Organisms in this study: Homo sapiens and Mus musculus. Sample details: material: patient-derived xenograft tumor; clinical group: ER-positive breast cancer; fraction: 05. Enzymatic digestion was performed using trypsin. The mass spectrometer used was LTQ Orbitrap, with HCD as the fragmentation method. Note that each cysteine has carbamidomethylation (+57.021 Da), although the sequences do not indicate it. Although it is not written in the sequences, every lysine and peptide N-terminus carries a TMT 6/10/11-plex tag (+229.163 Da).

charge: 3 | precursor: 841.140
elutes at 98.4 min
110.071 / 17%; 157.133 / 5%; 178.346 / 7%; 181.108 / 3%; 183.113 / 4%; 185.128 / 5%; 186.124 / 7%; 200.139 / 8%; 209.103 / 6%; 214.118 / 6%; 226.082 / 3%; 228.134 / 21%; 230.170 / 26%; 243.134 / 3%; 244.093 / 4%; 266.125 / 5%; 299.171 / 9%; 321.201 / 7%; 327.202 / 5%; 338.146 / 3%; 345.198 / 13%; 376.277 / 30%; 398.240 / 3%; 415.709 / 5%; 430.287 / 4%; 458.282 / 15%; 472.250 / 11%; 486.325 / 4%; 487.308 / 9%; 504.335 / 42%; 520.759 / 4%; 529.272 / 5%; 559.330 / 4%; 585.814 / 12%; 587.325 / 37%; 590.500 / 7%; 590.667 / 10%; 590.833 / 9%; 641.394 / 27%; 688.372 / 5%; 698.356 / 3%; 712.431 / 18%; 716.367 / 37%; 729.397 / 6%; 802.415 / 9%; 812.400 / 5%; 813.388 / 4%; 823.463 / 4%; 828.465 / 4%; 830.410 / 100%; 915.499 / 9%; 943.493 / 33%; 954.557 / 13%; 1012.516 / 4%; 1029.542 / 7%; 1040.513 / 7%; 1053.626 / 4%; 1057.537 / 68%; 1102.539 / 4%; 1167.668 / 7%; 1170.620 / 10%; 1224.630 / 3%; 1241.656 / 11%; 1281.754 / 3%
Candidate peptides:
1) DLEENLNIAINVIEAHQK: very strong, 99%
Formula: C105[13C]8H187N27[15N]2O35; Calculated mass: 2520.3953 Da; Intensity explained: 88%; Cleavages seen: 16 of 17; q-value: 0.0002; Precursor neutral mass: 2520.398 Da; Order taken from the database: I13-E14
Interpreted peaks: 110.071 imm. H, 157.133 IA-CO internal, 181.108 AH-CO internal, 185.128 IA internal, 186.124 NV-CO internal, 200.139 NL-CO internal, 209.103 AH internal, 214.118 NV internal, 226.082 EN-H2O internal, 228.134 NL internal, 230.170 tag ion, 243.134 LE internal, 244.093 EN internal, 266.125 HQ internal, 299.171 NIA internal, 321.201 y3++, 327.202 INV internal, 338.146 EAH internal, 345.198 b1, 376.277 y1, 398.240 AINV internal, 430.287 a2, 458.282 b2, 486.325 y2-H2O, 487.308 y2-NH3, 504.335 y2, 559.330 a3, 587.325 b3, 641.394 y3, 688.372 a4, 698.356 b4-H2O, 712.431 y4, 716.367 b4, 802.415 a5, 812.400 b5-H2O, 813.388 b5-NH3, 823.463 y5-H2O, 830.410 b5, 915.499 a6, 943.493 b6, 954.557 y6, 1029.542 a7, 1040.513 b7-NH3, 1053.626 y7, 1057.537 b7, 1167.668 y8, 1170.620 b8, 1224.630 b9-NH3, 1241.656 b9